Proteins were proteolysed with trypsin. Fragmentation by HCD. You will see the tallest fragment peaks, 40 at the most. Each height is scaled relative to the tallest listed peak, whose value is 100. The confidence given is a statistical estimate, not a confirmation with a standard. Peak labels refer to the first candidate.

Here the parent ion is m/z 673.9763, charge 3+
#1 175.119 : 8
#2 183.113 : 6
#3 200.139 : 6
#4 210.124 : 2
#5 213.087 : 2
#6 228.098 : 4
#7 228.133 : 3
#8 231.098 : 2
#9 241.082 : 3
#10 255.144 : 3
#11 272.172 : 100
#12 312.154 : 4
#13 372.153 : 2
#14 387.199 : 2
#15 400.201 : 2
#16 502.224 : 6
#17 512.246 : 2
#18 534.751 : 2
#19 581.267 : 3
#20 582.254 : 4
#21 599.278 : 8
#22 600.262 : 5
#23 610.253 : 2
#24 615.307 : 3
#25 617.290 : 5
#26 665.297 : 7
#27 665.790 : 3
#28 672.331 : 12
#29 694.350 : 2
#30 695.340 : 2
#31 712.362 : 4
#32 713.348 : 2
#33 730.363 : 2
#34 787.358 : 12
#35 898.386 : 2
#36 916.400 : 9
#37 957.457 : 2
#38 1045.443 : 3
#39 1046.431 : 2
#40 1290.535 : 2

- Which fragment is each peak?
  175.119: y1; 272.172: y2; 387.199: y3; 502.224: y4; 615.307: y5; 672.331: y6; 787.358: y7; 916.400: y8; 1045.443: y9; 1290.535: y12; 228.133: b2; 617.290: b6; 255.144: y2-NH3; 898.386: y8-H2O; 210.124: b2-H2O; 312.154: b3-NH3; 512.246: b5-H2O; 599.278: b6-H2O; 600.262: b6-NH3; 712.362: b7-H2O; 713.348: b7-NH3; 957.457: b10-H2O; 200.139: a2; 213.087: int. DP; 231.098: int. TQ[Deamidated]

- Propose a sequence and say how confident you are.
  #1 QVTSNSLSGTQ[Deamidated]EDGLDDPR - 0.99

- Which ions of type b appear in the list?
  b2 and b6.

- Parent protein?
  Alpha-2-macroglobulin receptor-associated protein (LRPAP1, P30533), residues 132 to 150.

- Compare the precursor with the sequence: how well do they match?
  With a calculated m/z of 673.9749, the error comes to +2.1 ppm.